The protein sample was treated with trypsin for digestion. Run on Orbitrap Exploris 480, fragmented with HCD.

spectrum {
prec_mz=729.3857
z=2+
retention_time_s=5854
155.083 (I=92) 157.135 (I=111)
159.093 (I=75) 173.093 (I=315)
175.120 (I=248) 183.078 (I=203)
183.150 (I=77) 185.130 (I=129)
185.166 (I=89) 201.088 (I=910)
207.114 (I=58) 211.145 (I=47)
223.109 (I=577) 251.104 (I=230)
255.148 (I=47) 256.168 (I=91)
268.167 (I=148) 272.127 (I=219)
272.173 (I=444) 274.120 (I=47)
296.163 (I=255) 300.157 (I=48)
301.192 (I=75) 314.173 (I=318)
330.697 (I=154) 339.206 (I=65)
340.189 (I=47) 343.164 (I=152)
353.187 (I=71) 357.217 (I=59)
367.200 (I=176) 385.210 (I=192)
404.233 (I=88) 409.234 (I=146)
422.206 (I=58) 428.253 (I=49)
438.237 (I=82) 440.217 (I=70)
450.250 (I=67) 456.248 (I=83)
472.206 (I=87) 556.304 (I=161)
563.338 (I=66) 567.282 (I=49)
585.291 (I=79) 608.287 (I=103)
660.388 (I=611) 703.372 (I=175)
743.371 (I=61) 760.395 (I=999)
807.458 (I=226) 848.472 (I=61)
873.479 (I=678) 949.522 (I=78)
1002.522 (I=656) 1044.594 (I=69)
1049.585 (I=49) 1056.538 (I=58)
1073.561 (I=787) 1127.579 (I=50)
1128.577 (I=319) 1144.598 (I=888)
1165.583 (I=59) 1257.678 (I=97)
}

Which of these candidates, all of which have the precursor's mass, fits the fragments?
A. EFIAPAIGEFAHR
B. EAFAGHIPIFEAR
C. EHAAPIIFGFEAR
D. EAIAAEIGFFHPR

D.

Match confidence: 99%
Peak assignments: 760.40 -> y6, 201.09 -> b2, 1144.60 -> y10, 1073.56 -> y9, 873.48 -> y7, 1002.52 -> y8, 272.17 -> y2, 314.17 -> b3, 173.09 -> a2, 296.16 -> b3-H2O, 175.12 -> y1, 272.13 -> int(AAE), 183.08 -> b2-H2O, 385.21 -> b4, 367.20 -> b4-H2O, 703.37 -> y5, 556.30 -> y4, 409.23 -> y3, 185.13 -> int(AI), 157.14 -> int(AI-CO), 1257.68 -> y11, 256.17 -> int(AIA), 456.25 -> b5, 438.24 -> b5-H2O, 585.29 -> b6, 743.37 -> y6-NH3, 357.22 -> a4, 1056.54 -> y9-NH3, 1127.58 -> y10-NH3, 428.25 -> a5, 567.28 -> b6-H2O, 300.16 -> int(EIG), 255.15 -> y2-NH3